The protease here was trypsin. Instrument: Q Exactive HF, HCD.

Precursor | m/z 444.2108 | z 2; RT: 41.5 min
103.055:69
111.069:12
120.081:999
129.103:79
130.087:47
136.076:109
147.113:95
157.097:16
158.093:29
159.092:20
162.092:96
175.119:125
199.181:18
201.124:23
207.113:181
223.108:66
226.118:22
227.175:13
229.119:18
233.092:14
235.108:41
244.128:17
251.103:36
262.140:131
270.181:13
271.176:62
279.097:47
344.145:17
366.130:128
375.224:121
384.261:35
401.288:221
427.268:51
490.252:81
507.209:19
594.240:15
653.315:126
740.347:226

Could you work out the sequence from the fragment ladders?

A precursor at m/z 444.2108 with charge 2+ means a neutral mass of 886.407 Da.

Take water plus a proton (19.018) as the start and read the y series from the C-terminus:
y1 147.113: +128.095 = K
y2 262.140: +115.027 = D
y3 375.224: +113.084 = L/I
y4 490.252: +115.028 = D
y5 653.315: +163.063 = Y
y6 740.347: +87.032 = S
End of the y ladder to MH+: 147.07 = F

Calculated mass 886.407 Da; matched peptide FSYDLDK. The mass differences alone cannot distinguish L from I.

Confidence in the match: 99%
Annotation:
- imm F, 120.081
- y1-18, 129.103
- y1-17, 130.087
- imm Y, 136.076
- y1, 147.113
- DL-28 internal, 201.124
- a2, 207.113
- SY-28 internal, 223.108
- DL internal, 229.119
- SY-18 internal, 233.092
- b2, 235.108
- y2-18, 244.128
- SY internal, 251.103
- y2, 262.140
- YD internal, 279.097
- DLD internal, 344.145
- SYD internal, 366.130
- y3, 375.224
- y4, 490.252
- YDLD internal, 507.209
- y5, 653.315
- y6, 740.347